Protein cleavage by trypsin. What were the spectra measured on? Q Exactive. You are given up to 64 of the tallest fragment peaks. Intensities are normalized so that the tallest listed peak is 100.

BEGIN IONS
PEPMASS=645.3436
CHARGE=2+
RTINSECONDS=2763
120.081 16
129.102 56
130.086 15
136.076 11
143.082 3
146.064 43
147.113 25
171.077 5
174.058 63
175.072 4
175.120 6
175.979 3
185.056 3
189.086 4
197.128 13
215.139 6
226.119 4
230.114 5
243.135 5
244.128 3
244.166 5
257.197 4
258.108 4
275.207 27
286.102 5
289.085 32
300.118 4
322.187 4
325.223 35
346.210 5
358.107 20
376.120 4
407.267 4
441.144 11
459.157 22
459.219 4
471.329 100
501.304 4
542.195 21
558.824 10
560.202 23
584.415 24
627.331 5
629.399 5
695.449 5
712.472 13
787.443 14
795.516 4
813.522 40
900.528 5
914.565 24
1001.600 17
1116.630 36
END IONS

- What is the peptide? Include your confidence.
  (+42.01)-MDSTTQIPVKK - 99%

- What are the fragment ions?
  y1-H2O = 129.102; y1-NH3 = 130.086; a1 = 146.064; y1 = 147.113; internal ST-H2O = 171.077; b1 = 174.058; internal ST = 189.086; internal PV = 197.128; internal TQ = 230.114; y2-H2O = 257.197; y2 = 275.207; b2 = 289.085; internal PVK = 325.223; b3-H2O = 358.107; b3 = 376.120; y7^2 = 407.267; b4-H2O = 459.157; y4 = 471.329; y9^2 = 501.304; y10^2 = 558.824; b5-H2O = 560.202; y5 = 584.415; y6-NH3 = 695.449; y6 = 712.472; y7-H2O = 795.516; y7 = 813.522; y8 = 914.565; y9 = 1001.600; y10 = 1116.630